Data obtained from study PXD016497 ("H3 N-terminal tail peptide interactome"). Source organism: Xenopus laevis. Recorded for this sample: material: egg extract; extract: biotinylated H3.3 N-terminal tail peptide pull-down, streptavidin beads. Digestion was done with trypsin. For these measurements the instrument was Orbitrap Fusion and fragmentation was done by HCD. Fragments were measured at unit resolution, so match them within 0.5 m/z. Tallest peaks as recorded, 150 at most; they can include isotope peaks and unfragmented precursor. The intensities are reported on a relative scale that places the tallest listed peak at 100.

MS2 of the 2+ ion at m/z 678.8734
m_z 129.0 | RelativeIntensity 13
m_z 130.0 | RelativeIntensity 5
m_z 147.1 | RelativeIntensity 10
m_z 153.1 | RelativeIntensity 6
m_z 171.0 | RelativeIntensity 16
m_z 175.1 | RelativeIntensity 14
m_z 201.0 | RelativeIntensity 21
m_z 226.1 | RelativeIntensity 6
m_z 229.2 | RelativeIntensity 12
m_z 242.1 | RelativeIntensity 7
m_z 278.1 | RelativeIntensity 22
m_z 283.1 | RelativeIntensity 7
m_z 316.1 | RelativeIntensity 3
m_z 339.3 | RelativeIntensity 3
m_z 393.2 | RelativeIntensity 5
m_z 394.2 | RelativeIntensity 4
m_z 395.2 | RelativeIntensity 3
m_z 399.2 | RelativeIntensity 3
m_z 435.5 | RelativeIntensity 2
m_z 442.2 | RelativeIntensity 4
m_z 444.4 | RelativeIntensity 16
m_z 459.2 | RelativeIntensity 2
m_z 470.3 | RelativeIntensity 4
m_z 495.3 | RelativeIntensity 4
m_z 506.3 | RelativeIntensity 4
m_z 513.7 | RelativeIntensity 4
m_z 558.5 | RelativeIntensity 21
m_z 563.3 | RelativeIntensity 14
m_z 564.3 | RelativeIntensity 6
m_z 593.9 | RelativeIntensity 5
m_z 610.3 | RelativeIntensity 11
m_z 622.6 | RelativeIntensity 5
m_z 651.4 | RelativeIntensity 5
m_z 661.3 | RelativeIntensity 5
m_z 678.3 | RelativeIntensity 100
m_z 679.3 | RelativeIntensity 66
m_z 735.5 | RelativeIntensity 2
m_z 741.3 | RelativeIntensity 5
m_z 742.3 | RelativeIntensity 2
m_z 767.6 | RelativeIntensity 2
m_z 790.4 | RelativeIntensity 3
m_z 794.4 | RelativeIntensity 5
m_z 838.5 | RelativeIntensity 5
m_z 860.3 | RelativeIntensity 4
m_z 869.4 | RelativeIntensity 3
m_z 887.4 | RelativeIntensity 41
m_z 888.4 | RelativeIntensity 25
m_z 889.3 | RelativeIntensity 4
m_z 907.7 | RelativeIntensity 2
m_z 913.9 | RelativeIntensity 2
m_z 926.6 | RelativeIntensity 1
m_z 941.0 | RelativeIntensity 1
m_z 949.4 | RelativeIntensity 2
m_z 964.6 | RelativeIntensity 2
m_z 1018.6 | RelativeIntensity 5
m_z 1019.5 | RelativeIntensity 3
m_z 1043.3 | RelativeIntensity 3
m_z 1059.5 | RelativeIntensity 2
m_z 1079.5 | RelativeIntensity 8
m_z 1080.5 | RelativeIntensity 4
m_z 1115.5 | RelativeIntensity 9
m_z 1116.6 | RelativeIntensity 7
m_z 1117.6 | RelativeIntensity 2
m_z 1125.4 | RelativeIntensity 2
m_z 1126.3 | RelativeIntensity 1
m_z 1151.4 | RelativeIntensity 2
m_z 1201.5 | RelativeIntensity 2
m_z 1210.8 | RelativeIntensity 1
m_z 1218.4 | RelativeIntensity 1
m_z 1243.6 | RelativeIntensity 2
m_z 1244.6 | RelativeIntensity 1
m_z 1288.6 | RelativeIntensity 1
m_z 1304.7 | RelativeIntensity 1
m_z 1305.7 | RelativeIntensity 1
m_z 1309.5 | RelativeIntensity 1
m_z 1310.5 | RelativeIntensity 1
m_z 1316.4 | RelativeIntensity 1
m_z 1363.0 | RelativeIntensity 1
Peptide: IGAPMPGKVIDMK - confident
PTMs: none
Monoisotopic mass: 1355.7305 Da
Precursor mass error: +1.3 ppm
Matched intensity: 42%
Bond coverage: 10 of 12
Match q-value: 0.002
Protein: Pyruvate carboxylase (LOC108715122, A0A1L8GCZ4)
Location: 1111-1123
Taxon: Xenopus laevis
Order taken from the database: G7-V9
Peak annotations: 129.0 y1-H2O, 147.1 y1, 153.1 b2-H2O, 171.0 b2, 242.1 b3, 278.1 y2, 339.3 b4, 393.2 y3, 442.2 a5, 444.4 y8++, 470.3 b5, 506.3 y4, 558.5 y10++, 593.9 y11++, 622.6 y12++, 790.4 y7, 869.4 y8-H2O, 887.4 y8, 888.4 y8 iso1, 964.6 b10, 1018.6 y9, 1019.5 y9 iso1, 1079.5 b11, 1080.5 b11 iso1, 1115.5 y10, 1116.6 y10 iso1, 1243.6 y12, 1244.6 y12 iso1